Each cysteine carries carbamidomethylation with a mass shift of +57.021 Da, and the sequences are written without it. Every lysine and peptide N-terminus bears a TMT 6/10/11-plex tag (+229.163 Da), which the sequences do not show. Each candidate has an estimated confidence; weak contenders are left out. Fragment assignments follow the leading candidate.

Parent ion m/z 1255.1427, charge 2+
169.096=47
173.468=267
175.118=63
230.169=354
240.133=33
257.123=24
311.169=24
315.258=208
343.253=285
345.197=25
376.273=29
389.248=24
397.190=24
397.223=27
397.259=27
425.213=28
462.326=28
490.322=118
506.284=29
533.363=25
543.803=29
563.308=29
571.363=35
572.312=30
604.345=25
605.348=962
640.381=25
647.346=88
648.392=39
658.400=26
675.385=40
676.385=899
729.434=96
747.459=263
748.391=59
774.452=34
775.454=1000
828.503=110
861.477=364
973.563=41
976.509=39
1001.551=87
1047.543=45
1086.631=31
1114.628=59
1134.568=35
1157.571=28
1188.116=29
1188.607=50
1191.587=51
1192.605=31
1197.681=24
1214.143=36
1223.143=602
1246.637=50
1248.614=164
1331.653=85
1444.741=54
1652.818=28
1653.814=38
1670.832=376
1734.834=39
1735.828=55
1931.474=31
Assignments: y1 175.118; y3 389.248; y6 647.346; y7 748.391; y8 861.477; y9 976.509; y10 1047.543; y11 1134.568; y12 1191.587; y13 1248.614; y17 1734.834; b1 343.253; b2 490.322; b3 605.348; b4 676.385; b5 775.454; b7 1001.551; b8 1114.628; y5-H2O 572.312; y14-CH4SO 1331.653; y17-CH4SO 1670.832; b12-H2O 1444.741; a1 315.258; a2 462.326; a4 648.392; a5 747.459; a8 1086.631; precursor-CH4SO^2 1223.143; precursor-NH3^2 1246.637; tag ion 230.169; y17 iso1 1735.828
ID: IFDAVPELM(ox)GGSADLTGSNLTR (prob. 99%)
PTMs: oxidation on M9; Chemical formula: C105[13C]4H178N27[15N]O37S; Monoisotopic mass: 2508.2733 Da; Share of listed intensity explained: 82%; Cleavages seen: 17 of 21; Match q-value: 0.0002; Stretches of unproven order: P6-E7, G17-N19, L20-T21

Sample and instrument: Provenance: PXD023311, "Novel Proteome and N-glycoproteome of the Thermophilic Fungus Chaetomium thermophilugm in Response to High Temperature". The analysed material came from Thermochaetoides thermophila. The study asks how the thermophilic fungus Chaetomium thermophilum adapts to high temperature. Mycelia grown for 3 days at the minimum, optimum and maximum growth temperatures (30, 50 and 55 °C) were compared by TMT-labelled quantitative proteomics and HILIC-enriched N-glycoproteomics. Sample details: strain: CGMCC 3.17990; material: mycelium; medium: CCM medium; time: 3 days growth; temperature: 30, 50 and 55 °C mixed in one TMT set; fraction: 3. The proteins were cleaved with trypsin. Instrument: Q Exactive Plus, HCD.